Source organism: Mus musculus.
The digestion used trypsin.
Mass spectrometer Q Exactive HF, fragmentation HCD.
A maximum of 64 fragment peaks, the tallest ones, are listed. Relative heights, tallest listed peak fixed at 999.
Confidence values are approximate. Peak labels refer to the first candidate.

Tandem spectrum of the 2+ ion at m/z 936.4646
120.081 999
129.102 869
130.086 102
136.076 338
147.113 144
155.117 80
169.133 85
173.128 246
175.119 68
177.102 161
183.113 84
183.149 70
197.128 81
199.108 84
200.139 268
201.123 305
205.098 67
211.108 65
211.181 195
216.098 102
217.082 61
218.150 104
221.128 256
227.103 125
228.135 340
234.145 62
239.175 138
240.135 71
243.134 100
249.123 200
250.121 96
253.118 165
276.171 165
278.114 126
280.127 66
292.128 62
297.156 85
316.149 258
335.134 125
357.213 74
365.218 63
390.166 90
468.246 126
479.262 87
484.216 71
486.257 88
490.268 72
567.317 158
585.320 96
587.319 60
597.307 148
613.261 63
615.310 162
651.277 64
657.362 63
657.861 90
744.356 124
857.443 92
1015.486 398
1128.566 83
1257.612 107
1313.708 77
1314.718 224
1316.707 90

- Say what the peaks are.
  147.113  y1
218.150  y2
365.218  y3
479.262  y4
1015.486  y8
1128.566  y9
1257.612  y10
615.310  b5
744.356  b6
857.443  b7
129.102  y1-H2O
130.086  y1-NH3
200.139  y2-H2O
201.123  y2-NH3
484.216  b4-H2O
597.307  b5-H2O
587.319  a5
390.166  internal-PEY
651.277  internal-PEYFN
120.081  Imm-F
136.076  Imm-Y

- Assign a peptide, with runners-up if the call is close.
  1. (-17.03)-QDFKIEIPEYFNFAK [0.99]

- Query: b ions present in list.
  b5, b6 and b7.

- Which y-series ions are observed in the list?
  y1, y2, y3, y4, y8, y9 and y10.

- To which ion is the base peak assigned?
  m/z 120.081 = Imm-F; the immonium ion of phenylalanine.